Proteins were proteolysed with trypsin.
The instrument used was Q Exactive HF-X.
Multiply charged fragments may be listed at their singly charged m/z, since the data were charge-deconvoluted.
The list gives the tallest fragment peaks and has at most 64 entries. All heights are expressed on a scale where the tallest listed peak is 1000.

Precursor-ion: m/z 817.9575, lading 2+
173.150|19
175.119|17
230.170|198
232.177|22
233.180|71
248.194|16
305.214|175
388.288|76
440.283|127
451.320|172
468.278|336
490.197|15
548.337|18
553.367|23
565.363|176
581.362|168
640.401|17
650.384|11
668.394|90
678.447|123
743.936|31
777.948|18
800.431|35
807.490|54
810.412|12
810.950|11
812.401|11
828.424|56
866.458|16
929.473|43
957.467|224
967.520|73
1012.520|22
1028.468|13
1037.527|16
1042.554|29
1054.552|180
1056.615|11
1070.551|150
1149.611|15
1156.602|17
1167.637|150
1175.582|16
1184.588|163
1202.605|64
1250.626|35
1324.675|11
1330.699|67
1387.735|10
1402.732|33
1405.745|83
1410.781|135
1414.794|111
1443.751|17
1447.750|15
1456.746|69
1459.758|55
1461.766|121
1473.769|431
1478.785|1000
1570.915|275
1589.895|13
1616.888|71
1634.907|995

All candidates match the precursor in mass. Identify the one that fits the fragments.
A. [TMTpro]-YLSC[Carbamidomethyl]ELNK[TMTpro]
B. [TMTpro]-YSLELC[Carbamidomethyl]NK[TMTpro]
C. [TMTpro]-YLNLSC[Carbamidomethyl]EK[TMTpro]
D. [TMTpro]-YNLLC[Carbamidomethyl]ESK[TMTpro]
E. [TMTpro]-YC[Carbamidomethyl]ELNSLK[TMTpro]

[TMTpro]-YLSC[Carbamidomethyl]ELNK[TMTpro], labeled A. Count the b and y ions that match: 14 for A, 8 for B, 6 for C, 4 for D and 4 for E.

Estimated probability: 99%
Labelled peaks: 451.320: y1 | 565.363: y2 | 678.447: y3 | 807.490: y4 | 967.520: y5 | 1054.552: y6 | 1167.637: y7 | 468.278: b1 | 581.362: b2 | 668.394: b3 | 828.424: b4 | 957.467: b5 | 1070.551: b6 | 1184.588: b7 | 548.337: y2-NH3 | 1037.527: y6-NH3 | 650.384: b3-H2O | 810.412: b4-H2O | 440.283: a1 | 553.367: a2 | 640.401: a3 | 800.431: a4 | 929.473: a5 | 1042.554: a6 | 1156.602: a7 | 1634.907: p | 490.197: int LSC[Carbamidomethyl]E | 305.214: cleaved tag